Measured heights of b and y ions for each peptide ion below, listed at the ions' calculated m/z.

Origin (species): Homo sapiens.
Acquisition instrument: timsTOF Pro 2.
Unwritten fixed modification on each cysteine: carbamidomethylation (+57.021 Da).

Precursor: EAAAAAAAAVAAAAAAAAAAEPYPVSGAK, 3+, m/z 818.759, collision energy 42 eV
(343.161; 58) b4
(414.198; 59) b5
(485.235; 26) b6
(556.273; 26) b7
(558.325; 100) y6
(627.310; 29) b8
(698.347; 12) b9
(818.441; 24) y8
(939.489; 24) b12
(947.483; 23) y9
(1018.520; 22) y10
(1089.557; 14) y11
(1302.669; 39) y14

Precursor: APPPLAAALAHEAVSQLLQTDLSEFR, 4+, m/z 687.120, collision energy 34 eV
(322.187; 100) y2
(538.262; 84) y4
(618.361; 76) b7
(718.873; 84) y12^2
(766.373; 20) y6
(867.421; 55) y7
(868.447; 59) y15^2
(995.479; 78) y8

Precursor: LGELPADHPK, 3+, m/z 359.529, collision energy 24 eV
(244.166; 58) y2
(300.155; 41) b3
(332.674; 100) y6^2
(381.224; 42) y3
(496.251; 24) y4
(510.292; 28) b5
(567.289; 44) y5
(664.341; 63) y6
(777.425; 39) y7

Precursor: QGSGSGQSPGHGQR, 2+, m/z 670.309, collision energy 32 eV
(273.119; 41) b3
(303.178; 96) y2
(360.199; 51) y3
(474.194; 57) b6
(497.258; 51) y4
(554.279; 51) y5
(602.253; 47) b7
(651.332; 100) y6
(689.285; 69) b8
(738.364; 84) y7
(866.423; 20) y8
(923.444; 45) y9
(1010.476; 49) y10
(1165.498; 41) b13

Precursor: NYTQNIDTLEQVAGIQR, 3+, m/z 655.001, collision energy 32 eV
(303.178; 45) y2
(386.227; 60) y7^2
(416.262; 54) y3
(450.749; 48) y8^2
(473.283; 86) y4
(544.320; 100) y5
(621.263; 63) b5
(643.389; 92) y6
(734.347; 38) b6
(771.447; 23) y7
(849.374; 48) b7
(900.490; 49) y8
(950.421; 24) b8

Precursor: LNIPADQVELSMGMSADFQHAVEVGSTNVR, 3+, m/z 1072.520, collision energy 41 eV
(228.134; 69) b2
(341.218; 70) b3
(438.271; 64) b4
(722.371; 93) y13^2
(752.394; 30) b7
(779.884; 66) y14^2
(851.462; 33) b8
(924.439; 100) y17^2
(1018.470; 63) y19^2
(1061.986; 64) y20^2
(1118.528; 81) y21^2
(1183.049; 72) y22^2
(1438.171; 85) y27^2
(1494.713; 54) y28^2

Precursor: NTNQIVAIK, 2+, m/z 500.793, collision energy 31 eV
(260.197; 18) y2
(330.141; 14) b3
(331.234; 26) y3
(430.302; 100) y4
(458.199; 13) b4
(543.386; 32) y5
(571.283; 22) b5
(671.445; 5) y6
(741.389; 11) b7
(785.488; 13) y7
(886.536; 15) y8

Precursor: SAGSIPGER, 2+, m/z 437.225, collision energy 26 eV
(216.098; 11) b3
(303.130; 9) b4
(361.183; 7) y3
(416.214; 8) b5
(458.236; 100) y4
(571.320; 13) y5
(658.352; 10) y6
(715.373; 57) y7
(786.410; 14) y8

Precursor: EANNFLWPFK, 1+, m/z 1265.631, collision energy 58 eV
(294.181; 38) y2
(315.130; 15) b3
(391.234; 64) y3
(429.173; 12) b4
(576.241; 98) b5
(577.313; 100) y4
(689.325; 37) b6
(690.397; 25) y5
(837.466; 22) y6
(875.405; 36) b7
(951.509; 4) y7
(972.457; 37) b8
(1119.526; 14) b9

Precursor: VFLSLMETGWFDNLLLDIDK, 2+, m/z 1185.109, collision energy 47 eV
(262.140; 71) y2
(375.224; 39) y3
(447.260; 54) b4
(490.251; 57) y4
(560.344; 74) b5
(603.335; 100) y5
(691.385; 36) b6
(716.419; 36) y6
(829.503; 56) y7
(921.475; 38) b8
(978.496; 44) b9
(1058.573; 38) y9
(1391.721; 44) y11

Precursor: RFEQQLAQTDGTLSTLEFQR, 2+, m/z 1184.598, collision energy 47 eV
(433.219; 45) b3
(579.289; 100) y4
(689.337; 43) b5
(873.458; 75) b7
(1151.605; 47) y10

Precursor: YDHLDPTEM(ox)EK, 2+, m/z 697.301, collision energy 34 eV
(416.156; 90) b3
(423.191; 22) y3
(529.241; 100) b4
(644.267; 80) b5
(653.281; 20) y5
(750.334; 86) y6
(865.361; 88) y7
(978.445; 20) y8
(1115.504; 22) y9

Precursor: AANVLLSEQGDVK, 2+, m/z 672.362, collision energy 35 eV
(257.124; 35) b3
(356.193; 51) b4
(418.230; 19) y4
(469.277; 43) b5
(546.288; 41) y5
(582.361; 66) b6
(669.393; 10) b7
(675.331; 30) y6
(762.363; 58) y7
(875.447; 100) y8
(988.531; 44) y9
(1087.599; 55) y10
(1197.611; 13) b12

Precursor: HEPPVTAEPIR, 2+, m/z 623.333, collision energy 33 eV
(267.109; 100) b2
(364.162; 42) b3
(385.256; 11) y3
(514.298; 50) y4
(585.336; 24) y5
(661.330; 19) b6
(686.383; 20) y6
(785.452; 44) y7
(882.504; 56) y8
(958.463; 10) b9
(979.557; 72) y9
(1108.600; 32) y10